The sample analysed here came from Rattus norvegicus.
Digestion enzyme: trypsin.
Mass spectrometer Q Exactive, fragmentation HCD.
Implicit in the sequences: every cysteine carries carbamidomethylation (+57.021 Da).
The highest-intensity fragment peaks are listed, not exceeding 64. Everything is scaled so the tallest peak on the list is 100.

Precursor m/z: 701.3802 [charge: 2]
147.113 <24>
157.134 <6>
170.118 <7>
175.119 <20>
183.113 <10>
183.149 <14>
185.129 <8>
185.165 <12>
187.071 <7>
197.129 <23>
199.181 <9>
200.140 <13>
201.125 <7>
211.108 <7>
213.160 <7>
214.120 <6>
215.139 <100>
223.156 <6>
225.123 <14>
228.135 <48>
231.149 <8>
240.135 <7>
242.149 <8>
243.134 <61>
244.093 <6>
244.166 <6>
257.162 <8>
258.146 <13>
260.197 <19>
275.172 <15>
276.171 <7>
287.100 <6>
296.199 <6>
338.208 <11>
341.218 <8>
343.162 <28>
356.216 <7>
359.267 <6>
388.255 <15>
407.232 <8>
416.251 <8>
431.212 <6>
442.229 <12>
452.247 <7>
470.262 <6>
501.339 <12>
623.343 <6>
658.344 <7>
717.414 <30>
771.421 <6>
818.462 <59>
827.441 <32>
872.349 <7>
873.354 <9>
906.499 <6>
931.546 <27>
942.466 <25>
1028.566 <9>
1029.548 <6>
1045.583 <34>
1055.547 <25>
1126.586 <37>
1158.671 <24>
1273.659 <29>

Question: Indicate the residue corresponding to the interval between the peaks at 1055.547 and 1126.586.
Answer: For a gap of 71.039, the match is alanine (A), with residue mass 71.037.

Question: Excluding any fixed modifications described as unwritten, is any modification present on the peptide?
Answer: The answer is no.

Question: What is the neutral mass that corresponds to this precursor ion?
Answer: 1400.746 Da, obtained as 2 × (m/z − 1.00728).

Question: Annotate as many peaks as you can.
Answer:
y1 +R: 175.119
y5: 623.343
y7 +GF: 827.441
y8 +D: 942.466
y9 +L: 1055.547
y10 +A: 1126.586
y11 +F: 1273.659
b2 +KF: 276.171

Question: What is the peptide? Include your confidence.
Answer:
* KFALDGFFSTIR - confident, 99%